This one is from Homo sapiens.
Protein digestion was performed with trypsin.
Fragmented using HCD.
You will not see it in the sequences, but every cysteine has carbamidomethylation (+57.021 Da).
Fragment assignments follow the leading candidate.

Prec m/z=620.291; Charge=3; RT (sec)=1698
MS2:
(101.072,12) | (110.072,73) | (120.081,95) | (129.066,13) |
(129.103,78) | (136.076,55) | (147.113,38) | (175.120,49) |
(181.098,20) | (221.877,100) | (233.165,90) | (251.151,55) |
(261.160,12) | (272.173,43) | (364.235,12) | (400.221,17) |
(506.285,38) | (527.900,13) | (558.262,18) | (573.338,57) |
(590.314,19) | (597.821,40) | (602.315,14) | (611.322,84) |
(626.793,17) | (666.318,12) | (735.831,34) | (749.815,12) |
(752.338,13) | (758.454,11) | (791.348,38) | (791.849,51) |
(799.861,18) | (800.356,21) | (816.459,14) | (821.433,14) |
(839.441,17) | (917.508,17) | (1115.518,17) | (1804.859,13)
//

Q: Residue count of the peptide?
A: A total of 16 residues.

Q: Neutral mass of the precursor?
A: The calculation (m/z − 1.00728) × 3 returns 1857.851 Da.

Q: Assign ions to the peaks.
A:
y1 +R	175.120
y2 +P	272.173
y4 +PH	506.285
y5 +C	666.318
y10	1115.518
y10++	558.262
y11++ +H	626.793
y13++ +SM	735.831
y14++ +Q	799.861
b2 +FI	261.160
y14-NH3++	791.348
a2	233.165
immonium Q	101.072
immonium H	110.072
immonium F	120.081
y14-NH3++ iso1	791.849
y14++ iso1	800.356

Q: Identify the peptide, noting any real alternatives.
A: FIQSMHGPTGHCPHPR (confidence 99%)

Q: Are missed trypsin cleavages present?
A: Zero missed sites.

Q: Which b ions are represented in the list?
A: b2.